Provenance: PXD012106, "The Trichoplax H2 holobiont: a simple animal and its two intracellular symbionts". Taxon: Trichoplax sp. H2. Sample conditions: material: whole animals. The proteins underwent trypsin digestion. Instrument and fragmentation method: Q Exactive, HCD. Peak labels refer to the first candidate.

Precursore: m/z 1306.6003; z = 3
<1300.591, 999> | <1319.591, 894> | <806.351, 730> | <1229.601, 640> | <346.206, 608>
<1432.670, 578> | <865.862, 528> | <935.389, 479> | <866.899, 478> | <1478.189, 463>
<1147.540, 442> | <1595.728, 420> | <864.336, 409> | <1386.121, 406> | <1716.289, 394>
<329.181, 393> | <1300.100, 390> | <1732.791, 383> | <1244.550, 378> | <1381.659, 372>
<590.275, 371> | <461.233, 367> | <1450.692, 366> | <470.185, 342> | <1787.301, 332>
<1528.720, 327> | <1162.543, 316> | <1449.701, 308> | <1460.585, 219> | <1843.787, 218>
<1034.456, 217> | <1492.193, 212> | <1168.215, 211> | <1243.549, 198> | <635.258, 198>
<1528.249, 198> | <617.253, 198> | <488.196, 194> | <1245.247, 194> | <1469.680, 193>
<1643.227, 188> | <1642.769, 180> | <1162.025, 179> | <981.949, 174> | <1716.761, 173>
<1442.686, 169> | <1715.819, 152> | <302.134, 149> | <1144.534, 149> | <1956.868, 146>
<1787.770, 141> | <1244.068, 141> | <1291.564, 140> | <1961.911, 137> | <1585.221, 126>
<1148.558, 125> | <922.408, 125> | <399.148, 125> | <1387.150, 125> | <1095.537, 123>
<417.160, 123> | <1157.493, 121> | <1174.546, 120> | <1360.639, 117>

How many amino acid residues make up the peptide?
The peptide is 36 residues long.

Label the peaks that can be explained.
{"y3": 346.206, "y4": 461.233, "y5": 590.275, "y7": 806.351, "y8": 935.389, "y9": 1034.456, "y10": 1147.540, "y12": 1319.591, "y13": 1432.670, "y14": 1595.728, "y15": 1732.791, "y15++": 866.899, "y17": 1961.911, "y22++": 1229.601, "y26++": 1449.701, "y27++": 1478.189, "y29++": 1585.221, "y31++": 1715.819, "b4": 417.160, "b5": 488.196, "b6": 635.258, "b8": 864.336, "b11": 1157.493, "b14": 1460.585, "b17++": 865.862, "b18": 1843.787, "b18++": 922.408, "b19": 1956.868, "b22++": 1162.025, "b23++": 1243.549, "b24++": 1300.100, "b26++": 1386.121, "b27++": 1442.686, "b28++": 1492.193, "y3-NH3": 329.181, "y11-H2O": 1244.550, "y27-NH3++": 1469.680, "b4-H2O": 399.148, "b5-H2O": 470.185, "b6-H2O": 617.253, "b24-NH3++": 1291.564, "parent-H2O+++": 1300.591, "internal-ATE": 302.134}

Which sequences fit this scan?
1. DATEAFNDVGHSTDAQALLTQHYIGDIVESEEDQAK (secure)

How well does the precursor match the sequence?
Against the calculated m/z of 1306.6031, the error is -2.2 ppm.

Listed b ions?
b4, b5, b6, b8, b11, b14, b17, b18, b19, b22, b23, b24, b26, b27 and b28.

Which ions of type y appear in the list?
y3, y4, y5, y7, y8, y9, y10, y12, y13, y14, y15, y17, y22, y26, y27, y29 and y31.

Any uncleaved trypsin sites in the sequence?
None present.